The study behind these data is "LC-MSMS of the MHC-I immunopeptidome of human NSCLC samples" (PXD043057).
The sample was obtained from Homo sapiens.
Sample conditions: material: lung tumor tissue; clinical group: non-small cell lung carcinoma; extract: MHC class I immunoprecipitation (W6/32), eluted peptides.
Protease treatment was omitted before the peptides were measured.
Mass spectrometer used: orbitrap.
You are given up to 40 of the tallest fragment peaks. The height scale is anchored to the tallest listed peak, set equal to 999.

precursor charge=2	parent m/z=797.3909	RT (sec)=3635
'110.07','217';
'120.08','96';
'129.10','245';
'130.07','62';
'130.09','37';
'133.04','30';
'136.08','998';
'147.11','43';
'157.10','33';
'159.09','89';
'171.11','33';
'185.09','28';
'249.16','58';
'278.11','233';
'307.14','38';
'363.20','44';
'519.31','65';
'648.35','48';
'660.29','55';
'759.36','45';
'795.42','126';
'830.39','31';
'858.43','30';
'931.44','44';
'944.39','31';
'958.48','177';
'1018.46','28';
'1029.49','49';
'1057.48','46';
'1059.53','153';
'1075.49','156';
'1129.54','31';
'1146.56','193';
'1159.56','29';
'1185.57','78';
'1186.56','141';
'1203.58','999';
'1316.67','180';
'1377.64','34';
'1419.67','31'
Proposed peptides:
1. GGYIGSTYFERCLK | confident
Modifications: none
Bonds covered: 10 of 13
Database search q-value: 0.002
Stretches of unproven order: G1-Y3, C12-L13
Labelled peaks:
120.08 → F immonium
129.10 → y1-18
130.09 → y1-17
136.08 → Y immonium
147.11 → y1
171.11 → int(IG)
278.11 → b3
363.20 → y3
519.31 → y4
648.35 → y5
795.42 → y6
958.48 → y7
1059.53 → y8
1129.54 → y9-17
1146.56 → y9
1185.57 → y10-18
1186.56 → y10-17
1203.58 → y10
1316.67 → y11